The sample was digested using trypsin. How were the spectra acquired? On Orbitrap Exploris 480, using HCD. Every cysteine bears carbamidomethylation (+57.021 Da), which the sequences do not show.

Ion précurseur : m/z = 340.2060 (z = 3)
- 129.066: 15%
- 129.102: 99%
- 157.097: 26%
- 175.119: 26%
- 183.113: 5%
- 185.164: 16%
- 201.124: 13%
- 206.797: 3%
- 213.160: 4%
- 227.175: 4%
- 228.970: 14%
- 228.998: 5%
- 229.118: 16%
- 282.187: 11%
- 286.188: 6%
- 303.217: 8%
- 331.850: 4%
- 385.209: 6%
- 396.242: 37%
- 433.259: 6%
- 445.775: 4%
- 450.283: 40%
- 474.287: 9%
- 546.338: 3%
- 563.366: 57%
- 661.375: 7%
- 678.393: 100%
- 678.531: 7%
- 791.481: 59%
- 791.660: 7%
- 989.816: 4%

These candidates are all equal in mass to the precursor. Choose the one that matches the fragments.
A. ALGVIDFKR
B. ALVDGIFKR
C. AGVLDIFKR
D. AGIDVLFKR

Candidate C: AGVLDIFKR. Count the b and y ions that match: 5 for A, 6 for B, 11 for C and 8 for D.

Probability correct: 99%
Ion assignments: 678.393: y5 | 129.102: int GV-CO | 791.481: y6 | 563.366: y4 | 450.283: y3 | 396.242: y6(2+) | 157.097: int GV | 175.119: y1 | 185.164: int VL-CO | 229.118: int LD | 129.066: b2 | 201.124: int LD-CO | 282.187: y4(2+) | 474.287: y8(2+) | 303.217: y2 | 661.375: y5-NH3 | 433.259: y3-NH3 | 286.188: y2-NH3 | 385.209: int GVLD | 213.160: int VL | 445.775: y7(2+) | 546.338: y4-NH3